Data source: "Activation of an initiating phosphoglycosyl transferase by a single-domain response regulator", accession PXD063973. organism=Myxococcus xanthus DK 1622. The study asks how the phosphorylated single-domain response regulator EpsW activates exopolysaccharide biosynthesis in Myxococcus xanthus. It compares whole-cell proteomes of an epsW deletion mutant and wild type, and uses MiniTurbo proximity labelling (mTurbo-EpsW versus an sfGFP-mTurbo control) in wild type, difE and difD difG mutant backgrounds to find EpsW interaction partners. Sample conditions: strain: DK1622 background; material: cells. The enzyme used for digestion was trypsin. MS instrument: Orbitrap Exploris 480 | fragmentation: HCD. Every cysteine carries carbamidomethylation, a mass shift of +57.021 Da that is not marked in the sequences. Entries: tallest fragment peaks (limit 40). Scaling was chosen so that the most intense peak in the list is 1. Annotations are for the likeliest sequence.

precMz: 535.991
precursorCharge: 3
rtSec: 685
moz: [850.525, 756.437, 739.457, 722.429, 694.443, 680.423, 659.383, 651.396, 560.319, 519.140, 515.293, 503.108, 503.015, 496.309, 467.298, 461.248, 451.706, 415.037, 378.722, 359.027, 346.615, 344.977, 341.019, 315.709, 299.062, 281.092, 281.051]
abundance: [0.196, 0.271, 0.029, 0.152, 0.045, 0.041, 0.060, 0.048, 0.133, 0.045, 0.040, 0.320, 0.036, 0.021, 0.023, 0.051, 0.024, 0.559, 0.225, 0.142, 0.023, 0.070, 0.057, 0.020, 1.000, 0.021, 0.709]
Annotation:
461.248: y_4
560.319: y_5 +V
659.383: y_6 +V
756.437: y_7 +P
378.722: y_7^2
651.396: b_7
722.429: b_8 +A
850.525: b_9 +K
467.298: int PVAAK
Rank 1: AVGRPVAAKPVVSQAR
Certainty: 90%
Mods: none
Theoretical neutral mass: 1604.9475 Da
Matched intensity: 27%
Bonds covered: 6 of 15
Source protein: Vegetative protein (MXAN_7355, Q1CVW0)
Residues: 85-100
Taxon: Myxococcus xanthus
Peptide ends: one end was not made by the enzyme
Order not fixed by the main ion series: A1-A7, S13-R16